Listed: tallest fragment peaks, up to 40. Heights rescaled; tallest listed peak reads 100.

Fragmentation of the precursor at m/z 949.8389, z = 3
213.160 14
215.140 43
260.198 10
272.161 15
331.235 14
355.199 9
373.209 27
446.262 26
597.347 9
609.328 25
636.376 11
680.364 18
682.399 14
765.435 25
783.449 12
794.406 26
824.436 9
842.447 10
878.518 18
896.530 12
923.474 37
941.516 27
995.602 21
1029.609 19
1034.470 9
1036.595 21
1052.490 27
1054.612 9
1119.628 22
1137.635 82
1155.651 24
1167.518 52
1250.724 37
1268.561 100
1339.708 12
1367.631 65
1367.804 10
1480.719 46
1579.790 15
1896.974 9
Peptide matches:
1) TIGTPAIGMVLTLVIVTDEENAYDALK: 99%
Cleavages seen: 18 of 26 | Taxon: Streptomyces rimosus | Order taken from the database: T1-I2, P5-M9, L11-T12, L26-K27
Peak identities:
260.20,y2
331.24,y3
446.26,y4
609.33,y5
680.36,y6
794.41,y7
1052.49,y9
1167.52,y10
1268.56,y11
1367.63,y12
1480.72,y13
1579.79,y14
215.14,b2
272.16,b3
373.21,b4
842.45,b9
941.52,b10
1155.65,b12
1367.80,b14
355.20,b4-H2O
636.38,b7-H2O
824.44,b9-H2O
1036.60,b11-H2O
1137.64,b12-H2O
1250.72,b13-H2O
213.16,VL internal

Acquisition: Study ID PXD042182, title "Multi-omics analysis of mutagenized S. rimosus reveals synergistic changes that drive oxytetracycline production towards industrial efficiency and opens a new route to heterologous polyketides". The specimen is from Streptomyces rimosus subsp. rimosus. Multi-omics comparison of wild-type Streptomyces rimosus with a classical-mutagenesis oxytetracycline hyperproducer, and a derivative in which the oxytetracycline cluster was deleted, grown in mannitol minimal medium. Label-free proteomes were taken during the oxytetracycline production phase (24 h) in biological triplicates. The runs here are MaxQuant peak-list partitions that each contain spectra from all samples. The sample: material: cells. Protein cleavage by trypsin. Instrument for these spectra: Q Exactive HF. The software merged each recognised isotope cluster into one peak at charge 1.